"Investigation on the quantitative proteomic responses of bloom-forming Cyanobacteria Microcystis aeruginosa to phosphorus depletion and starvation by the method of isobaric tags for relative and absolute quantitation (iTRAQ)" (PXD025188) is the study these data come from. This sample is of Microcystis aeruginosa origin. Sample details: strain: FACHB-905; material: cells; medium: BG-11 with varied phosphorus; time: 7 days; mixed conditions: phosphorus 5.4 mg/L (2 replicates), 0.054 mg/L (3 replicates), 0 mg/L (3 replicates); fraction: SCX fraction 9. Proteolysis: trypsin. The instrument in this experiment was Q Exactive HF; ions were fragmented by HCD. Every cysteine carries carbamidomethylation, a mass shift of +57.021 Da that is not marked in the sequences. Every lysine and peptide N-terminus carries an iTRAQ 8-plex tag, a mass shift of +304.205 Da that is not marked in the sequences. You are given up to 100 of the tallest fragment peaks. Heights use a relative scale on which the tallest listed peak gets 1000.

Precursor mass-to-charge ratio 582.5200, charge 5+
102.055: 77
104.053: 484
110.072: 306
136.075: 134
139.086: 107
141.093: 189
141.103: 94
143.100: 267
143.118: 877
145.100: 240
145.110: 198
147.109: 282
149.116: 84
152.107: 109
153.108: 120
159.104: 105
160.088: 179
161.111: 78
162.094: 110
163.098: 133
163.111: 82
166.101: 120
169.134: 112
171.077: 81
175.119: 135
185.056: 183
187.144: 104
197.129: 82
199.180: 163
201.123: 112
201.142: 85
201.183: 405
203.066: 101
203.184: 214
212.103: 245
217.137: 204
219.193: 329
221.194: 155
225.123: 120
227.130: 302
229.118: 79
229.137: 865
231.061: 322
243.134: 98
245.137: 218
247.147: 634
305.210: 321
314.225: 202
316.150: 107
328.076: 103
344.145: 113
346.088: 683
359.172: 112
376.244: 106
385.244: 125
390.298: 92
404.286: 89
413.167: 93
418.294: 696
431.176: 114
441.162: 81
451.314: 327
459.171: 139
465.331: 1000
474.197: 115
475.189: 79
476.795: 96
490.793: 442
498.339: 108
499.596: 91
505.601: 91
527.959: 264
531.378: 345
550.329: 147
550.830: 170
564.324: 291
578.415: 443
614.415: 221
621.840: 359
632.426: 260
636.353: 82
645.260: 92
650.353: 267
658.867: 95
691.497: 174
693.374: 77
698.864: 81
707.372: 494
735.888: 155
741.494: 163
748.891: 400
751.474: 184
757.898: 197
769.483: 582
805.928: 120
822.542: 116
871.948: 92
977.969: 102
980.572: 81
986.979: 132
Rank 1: IITHPNFN[Deamidated]GNTLDNDIM[Oxidation]LIK
Est. probability: 0.98
Other contenders: nothing close
Monoisotopic mass: 2907.5626 Da
Precursor error: +0.4 ppm
Bond coverage: 12 of 19
Stretches of unproven order: P5-N6, L12-D13, N14-I19
Assigned peaks: 451.314 y_1; 418.294 b_1; 531.378 b_2; 632.426 b_3; 769.483 b_4; 385.244 b_4(2+); 980.572 b_6; 490.793 b_6(2+); 564.324 b_7(2+); 621.840 b_8(2+); 650.353 b_9(2+); 707.372 b_10(2+); 757.898 b_11(2+); 871.948 b_13(2+); 614.415 b_3-18; 751.474 b_4-18; 376.244 b_4-18(2+); 698.864 b_10-17(2+); 748.891 b_11-18(2+); 805.928 b_12-17(2+); 977.969 b_15-17(2+); 390.298 a_1; 359.172 internal PNF; 474.197 internal PNFN[Deamidated]; 645.260 internal PNFN[Deamidated]GN; 104.053 immonium M; 110.072 immonium H; 305.210 tag ion